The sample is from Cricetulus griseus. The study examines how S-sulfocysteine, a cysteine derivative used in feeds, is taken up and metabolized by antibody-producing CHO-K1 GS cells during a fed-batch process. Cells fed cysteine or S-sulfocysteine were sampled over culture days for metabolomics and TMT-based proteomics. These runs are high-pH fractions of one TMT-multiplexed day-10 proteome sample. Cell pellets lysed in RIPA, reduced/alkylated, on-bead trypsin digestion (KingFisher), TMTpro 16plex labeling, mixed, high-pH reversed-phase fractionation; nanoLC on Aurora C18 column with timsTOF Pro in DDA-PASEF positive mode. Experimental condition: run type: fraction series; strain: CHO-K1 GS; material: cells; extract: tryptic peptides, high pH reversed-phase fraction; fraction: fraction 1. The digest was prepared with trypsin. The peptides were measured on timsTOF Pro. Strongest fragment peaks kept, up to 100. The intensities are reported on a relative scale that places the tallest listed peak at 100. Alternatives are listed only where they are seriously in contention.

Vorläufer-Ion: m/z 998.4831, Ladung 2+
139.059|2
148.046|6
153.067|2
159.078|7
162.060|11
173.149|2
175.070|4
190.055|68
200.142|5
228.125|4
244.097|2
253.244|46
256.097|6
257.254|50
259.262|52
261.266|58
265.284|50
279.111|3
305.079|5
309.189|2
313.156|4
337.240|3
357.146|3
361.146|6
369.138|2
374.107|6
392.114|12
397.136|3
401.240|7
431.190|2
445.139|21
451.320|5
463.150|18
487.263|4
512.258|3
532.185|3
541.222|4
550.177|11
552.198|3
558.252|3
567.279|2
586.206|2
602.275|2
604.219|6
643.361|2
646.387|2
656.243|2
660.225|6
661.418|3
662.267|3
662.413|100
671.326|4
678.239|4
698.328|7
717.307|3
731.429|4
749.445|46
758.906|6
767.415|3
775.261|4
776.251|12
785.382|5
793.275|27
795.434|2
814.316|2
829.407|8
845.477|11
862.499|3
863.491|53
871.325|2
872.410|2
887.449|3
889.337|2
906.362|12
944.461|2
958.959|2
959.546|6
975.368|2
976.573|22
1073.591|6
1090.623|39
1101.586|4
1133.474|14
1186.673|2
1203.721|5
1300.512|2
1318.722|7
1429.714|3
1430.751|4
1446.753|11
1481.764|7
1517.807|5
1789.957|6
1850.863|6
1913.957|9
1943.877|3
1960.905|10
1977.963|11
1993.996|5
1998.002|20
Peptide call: [Acetyl]-M[Oxidation]DSASQDINLNSPNK[TMTpro] - 99%
Formula: C75[13C]7H135N21[15N]2O32S; Theoretical neutral mass: 1994.9540 Da; Precursor error: -1.2 ppm; Cleavages seen: 13 of 14; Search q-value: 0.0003; Protein match: Tumor protein D52-like 2 (Tpd52l2, A0A8C2MLR7); Protein's organism: Cricetulus griseus; Measured neutral mass: 1994.952 Da; Order not shown by the fragments: P13-N14
Ion assignments:
m/z 662.413: y3
m/z 190.055: b1
m/z 863.491: y5
m/z 749.445: y4
m/z 1090.623: y7
m/z 793.275: b7
m/z 976.573: y6
m/z 445.139: b4-H2O
m/z 463.150: b4
m/z 1133.474: b10
m/z 776.251: b7-NH3
m/z 392.114: b3
m/z 906.362: b8
m/z 845.477: y5-H2O
m/z 550.177: b5
m/z 162.060: a1
m/z 159.078: int. SA
m/z 1318.722: y9
m/z 660.225: b6-H2O
m/z 758.906: y11-NH3(2+)
m/z 959.546: y6-NH3
m/z 1073.591: y7-NH3
m/z 374.107: b3-H2O
m/z 305.079: b2
m/z 451.320: y1
m/z 1203.721: y8
m/z 678.239: b6
m/z 775.261: b7-H2O
m/z 731.429: y4-H2O
m/z 767.415: y11(2+)
m/z 889.337: b8-NH3
m/z 1186.673: y8-NH3